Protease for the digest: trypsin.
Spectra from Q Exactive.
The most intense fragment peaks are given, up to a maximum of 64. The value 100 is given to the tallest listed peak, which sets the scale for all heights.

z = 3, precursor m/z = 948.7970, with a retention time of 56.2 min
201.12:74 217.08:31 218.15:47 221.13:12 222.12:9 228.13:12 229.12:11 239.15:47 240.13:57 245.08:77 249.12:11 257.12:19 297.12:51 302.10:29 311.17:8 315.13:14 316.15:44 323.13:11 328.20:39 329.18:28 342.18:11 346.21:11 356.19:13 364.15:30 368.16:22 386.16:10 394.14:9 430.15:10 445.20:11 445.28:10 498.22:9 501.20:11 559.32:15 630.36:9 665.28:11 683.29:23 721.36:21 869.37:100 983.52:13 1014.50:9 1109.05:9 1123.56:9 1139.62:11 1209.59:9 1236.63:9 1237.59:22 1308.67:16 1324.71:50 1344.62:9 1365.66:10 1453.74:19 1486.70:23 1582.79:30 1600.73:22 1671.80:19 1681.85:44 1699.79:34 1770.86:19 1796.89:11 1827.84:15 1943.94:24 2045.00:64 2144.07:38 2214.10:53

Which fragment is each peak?
218.15	y2 +KA
346.21	y3 +Q
445.28	y4 +V
559.32	y5 +N
630.36	y6 +A
983.52	y10
1139.62	y11 +R
1324.71	y13 +GQ
1453.74	y14 +E
1582.79	y15 +E
1681.85	y16 +V
1796.89	y17 +D
1943.94	y18 +F
2045.00	y19 +T
2144.07	y20 +V
201.12	b2 +SL
316.15	b3 +D
328.20	y3-H2O
329.18	y3-NH3
1014.50	y19-NH3++
683.29	b7-H2O
257.12	int(GQA)
297.12	int(EGQ-H2O)
302.10	int(DEG)
315.13	int(EGQ)
342.18	int(NVQ)
356.19	int(GQAV)
364.15	int(TFD)
386.16	int(EGQA)
430.15	int(DEGQ)

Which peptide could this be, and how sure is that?
SLDEGQAVTFDVEEGQRGPQAANVQKA [99%]